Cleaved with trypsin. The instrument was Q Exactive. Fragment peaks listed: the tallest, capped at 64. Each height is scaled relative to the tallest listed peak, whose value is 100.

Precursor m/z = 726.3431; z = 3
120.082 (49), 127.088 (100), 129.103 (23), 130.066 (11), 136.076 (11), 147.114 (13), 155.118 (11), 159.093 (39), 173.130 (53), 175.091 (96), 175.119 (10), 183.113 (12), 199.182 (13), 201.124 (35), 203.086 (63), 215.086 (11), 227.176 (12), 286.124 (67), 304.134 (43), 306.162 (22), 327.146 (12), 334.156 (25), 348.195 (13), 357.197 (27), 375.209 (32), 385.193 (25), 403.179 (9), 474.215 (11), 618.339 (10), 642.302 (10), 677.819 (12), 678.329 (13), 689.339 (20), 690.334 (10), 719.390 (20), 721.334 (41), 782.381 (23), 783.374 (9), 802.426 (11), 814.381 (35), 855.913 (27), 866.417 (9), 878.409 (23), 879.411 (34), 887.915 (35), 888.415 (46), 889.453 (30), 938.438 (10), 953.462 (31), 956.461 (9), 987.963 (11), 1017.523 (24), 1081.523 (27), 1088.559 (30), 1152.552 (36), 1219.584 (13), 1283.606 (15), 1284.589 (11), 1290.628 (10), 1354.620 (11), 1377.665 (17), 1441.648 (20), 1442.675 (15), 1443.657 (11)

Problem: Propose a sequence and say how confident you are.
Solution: AMTVFWSAMAQSM[Oxidation]TSRPMK
Confidence: 99%
Other contenders: -

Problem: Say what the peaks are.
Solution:
147.114,y1
375.209,y3
618.339,y5
719.390,y6
866.417,y7
953.462,y8
1081.523,y9
1152.552,y10
1283.606,y11
642.302,y11^2
1354.620,y12
677.819,y12^2
1441.648,y13
721.334,y13^2
814.381,y14^2
887.915,y15^2
987.963,y17^2
203.086,b2
304.134,b3
129.103,y1-H2O
357.197,y3-H2O
802.426,y7-CH4SO
1017.523,y9-CH4SO
1088.559,y10-CH4SO
1290.628,y12-CH4SO
1377.665,y13-CH4SO
689.339,y13-CH4SO^2
782.381,y14-CH4SO^2
855.913,y15-CH4SO^2
879.411,y15-NH3^2
286.124,b3-H2O
385.193,b4-H2O
175.091,a2
173.130,int TV-CO
183.113,int TV-H2O
201.124,int TV
306.162,int FW-CO
334.156,int FW
348.195,int TVF
120.082,imm(F)
159.093,imm(W)
888.415,y15^2 isotope